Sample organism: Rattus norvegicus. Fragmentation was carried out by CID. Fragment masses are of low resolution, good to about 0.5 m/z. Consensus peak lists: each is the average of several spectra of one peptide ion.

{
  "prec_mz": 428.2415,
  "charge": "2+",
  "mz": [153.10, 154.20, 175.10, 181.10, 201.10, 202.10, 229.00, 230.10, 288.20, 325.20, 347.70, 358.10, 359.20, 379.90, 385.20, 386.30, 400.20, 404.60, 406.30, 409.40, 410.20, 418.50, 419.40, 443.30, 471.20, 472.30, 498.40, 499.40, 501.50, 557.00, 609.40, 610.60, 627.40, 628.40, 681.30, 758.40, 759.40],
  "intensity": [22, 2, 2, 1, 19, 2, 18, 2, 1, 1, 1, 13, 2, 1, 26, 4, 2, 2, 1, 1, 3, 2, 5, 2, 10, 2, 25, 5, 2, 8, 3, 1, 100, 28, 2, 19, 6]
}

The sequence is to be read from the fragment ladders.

Charge 2+ and m/z 428.2415 put the neutral mass of the precursor at 854.468 Da.

Series: y; read from: C-terminus; start: water plus a proton (19.018):
y1 175.10: +156.08 = R
y2 288.20: +113.10 = L/I
y3 385.20: +97.00 = P
y4 498.40: +113.20 = L/I
y5 627.40: +129.00 = E
y6 758.40: +131.00 = M
End of the y ladder to MH+: 97.08 = P

b ions, from the N-terminus, starting at a proton (1.007):
b2 229.00: +227.99 = maybe D + L/I, or E + V, or M + P, or N + N; order not shown
b3 358.10: +129.10 = E
b4 471.20: +113.10 = L/I
b6 681.30: +210.10 = maybe L/I + P; order not shown
Last b ion to MH+ minus water: 156.17 = R

Calculated mass 854.468 Da; matched peptide PMELPIR. The mass differences alone cannot distinguish L from I.

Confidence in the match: 99%
Fragment assignments:
y1	175.10
a2	201.10
b2	229.00
y2	288.20
b3	358.10
b3 isotope	359.20
y3	385.20
y3 isotope	386.30
parent-H2O^2	419.40
a4	443.30
b4	471.20
b4 isotope	472.30
y4	498.40
y4 isotope	499.40
y5-H2O	609.40
y5-H2O isotope	610.60
y5	627.40
y5 isotope	628.40
b6	681.30
y6	758.40
y6 isotope	759.40